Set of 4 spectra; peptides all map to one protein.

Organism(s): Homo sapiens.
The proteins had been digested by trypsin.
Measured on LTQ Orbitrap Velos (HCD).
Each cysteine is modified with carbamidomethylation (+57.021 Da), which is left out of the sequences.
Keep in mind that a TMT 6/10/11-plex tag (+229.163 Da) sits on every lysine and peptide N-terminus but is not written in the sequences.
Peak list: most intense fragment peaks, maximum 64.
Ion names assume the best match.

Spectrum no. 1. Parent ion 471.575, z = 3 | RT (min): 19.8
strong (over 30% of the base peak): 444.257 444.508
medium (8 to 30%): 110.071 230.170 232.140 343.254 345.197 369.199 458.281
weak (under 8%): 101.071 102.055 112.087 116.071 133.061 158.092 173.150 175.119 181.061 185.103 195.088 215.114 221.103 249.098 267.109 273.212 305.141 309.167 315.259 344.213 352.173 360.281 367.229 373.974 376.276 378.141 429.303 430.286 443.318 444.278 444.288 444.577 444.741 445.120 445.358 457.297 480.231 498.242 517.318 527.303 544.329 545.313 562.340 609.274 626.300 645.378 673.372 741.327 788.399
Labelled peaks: 101.071 immonium Q, 102.055 immonium E, 110.071 immonium H, 112.087 immonium R-NH3, 158.092 y1-NH3, 175.119 y1, 185.103 y3++, 215.114 y2-NH3, 230.170 intact tag, 232.140 y2, 305.141 y5-NH3++, 344.213 b1, 352.173 y3-NH3, 369.199 y3, 429.303 a2, 457.297 b2, 480.231 y4-H2O, 498.242 y4, 527.303 b3-NH3, 544.329 b3, 609.274 y5-NH3, 626.300 y5, 741.327 y6
Top candidate: NLSQDQEHGR
Estimated confidence: 99%

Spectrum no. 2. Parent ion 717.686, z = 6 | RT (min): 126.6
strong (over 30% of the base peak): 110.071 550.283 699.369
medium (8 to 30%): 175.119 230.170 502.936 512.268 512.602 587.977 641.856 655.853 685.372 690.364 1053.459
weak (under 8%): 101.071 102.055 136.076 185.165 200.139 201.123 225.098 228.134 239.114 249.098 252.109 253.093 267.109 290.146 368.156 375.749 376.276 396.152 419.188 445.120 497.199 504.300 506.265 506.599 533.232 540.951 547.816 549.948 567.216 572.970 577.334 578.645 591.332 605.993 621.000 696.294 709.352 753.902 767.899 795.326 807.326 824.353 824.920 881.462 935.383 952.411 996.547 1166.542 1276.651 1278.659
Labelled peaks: 101.071 immonium Q, 102.055 immonium E, 110.071 immonium H, 136.076 immonium Y, 175.119 y1, 200.139 int NI-CO, 225.098 int SH, 228.134 int NI, 230.170 intact tag, 239.114 int EH-CO, 249.098 int EH-H2O, 252.109 int HN, 253.093 int DH, 267.109 int EH, 290.146 y2, 368.156 int TEH, 375.749 b2++, 396.152 int EHE, 419.188 y3, 497.199 int TEHE, 504.300 b4++, 512.268 b9+++, 512.602 b9+++ isotope, 533.232 y4, 547.816 b5++, 550.283 b10+++, 587.977 b11+++, 591.332 b6++, 621.000 b12+++, 655.853 b7++, 690.364 b8-H2O++, 696.294 y5, 699.369 b8++, 767.899 b9++, 807.326 y6-NH3, 824.353 y6, 824.920 b10++, 881.462 b11++, 935.383 y7-NH3, 952.411 y7, 1053.459 y8, 1166.542 y9, 1276.651 b18-NH3++
Top candidate: YKQESSESHNIVITEHEVAQDDHLTQQYNEDR
Estimated confidence: 99%

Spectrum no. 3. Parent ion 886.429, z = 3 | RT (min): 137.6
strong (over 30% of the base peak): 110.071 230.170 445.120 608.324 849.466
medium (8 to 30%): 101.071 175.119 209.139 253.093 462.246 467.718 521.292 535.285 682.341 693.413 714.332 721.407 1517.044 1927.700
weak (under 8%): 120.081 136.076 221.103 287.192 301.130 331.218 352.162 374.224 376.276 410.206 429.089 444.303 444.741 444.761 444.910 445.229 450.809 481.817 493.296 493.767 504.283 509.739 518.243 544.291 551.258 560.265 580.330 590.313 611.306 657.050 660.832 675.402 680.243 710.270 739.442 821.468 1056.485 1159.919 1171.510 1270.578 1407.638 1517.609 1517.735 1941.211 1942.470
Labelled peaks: 101.071 immonium Q, 110.071 immonium H, 120.081 immonium F, 136.076 immonium Y, 175.119 y1, 230.170 intact tag, 253.093 int DH, 287.192 b1, 301.130 int YH, 352.162 int HVD, 374.224 b2, 462.246 y3, 493.296 a3, 493.767 b7++, 521.292 b3, 535.285 b8-H2O++, 544.291 b8++, 580.330 a4, 590.313 b4-H2O, 608.324 b4, 693.413 a5, 714.332 y5, 721.407 b5, 821.468 a6, 849.466 b6, 1056.485 y8, 1171.510 y9, 1270.578 y10, 1407.638 y11
Top candidate: GSFSIQHTYHVDINDHDWTR
Estimated confidence: 99%

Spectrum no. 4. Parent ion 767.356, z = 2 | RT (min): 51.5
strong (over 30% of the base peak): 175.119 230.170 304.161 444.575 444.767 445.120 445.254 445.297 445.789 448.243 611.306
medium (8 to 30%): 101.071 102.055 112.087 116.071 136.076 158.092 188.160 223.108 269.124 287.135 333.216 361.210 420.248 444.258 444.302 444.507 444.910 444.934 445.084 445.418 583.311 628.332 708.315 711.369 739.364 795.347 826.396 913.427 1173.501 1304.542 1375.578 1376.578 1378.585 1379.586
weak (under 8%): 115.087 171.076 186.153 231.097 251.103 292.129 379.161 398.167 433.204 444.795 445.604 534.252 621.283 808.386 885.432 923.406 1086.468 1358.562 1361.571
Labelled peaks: 101.071 immonium Q, 102.055 immonium E, 112.087 immonium R-NH3, 136.076 immonium Y, 158.092 y1-NH3, 175.119 y1, 230.170 intact tag, 287.135 y2-NH3, 304.161 y2, 333.216 a1, 361.210 b1, 379.161 int SYQ, 420.248 a2, 433.204 y3, 448.243 b2, 534.252 y4, 583.311 a3, 611.306 b3, 621.283 y5, 708.315 y6, 711.369 a4, 739.364 b4, 795.347 y7, 808.386 b5-H2O, 826.396 b5, 885.432 a6, 913.427 b6, 923.406 y8, 1086.468 y9, 1173.501 y10
Top candidate: MSYQSSSTEER
Estimated confidence: 99%

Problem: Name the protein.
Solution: Semenogelin-2 (SEMG2, Q02383).

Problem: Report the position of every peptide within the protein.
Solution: GSFSIQHTYHVDINDHDWTR (61-80), NLSQDQEHGR (272-281), MSYQSSSTEER (466-476), YKQESSESHNIVITEHEVAQDDHLTQQYNEDR (546-577).

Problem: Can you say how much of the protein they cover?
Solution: 13% of the sequence (73 out of 582 residues).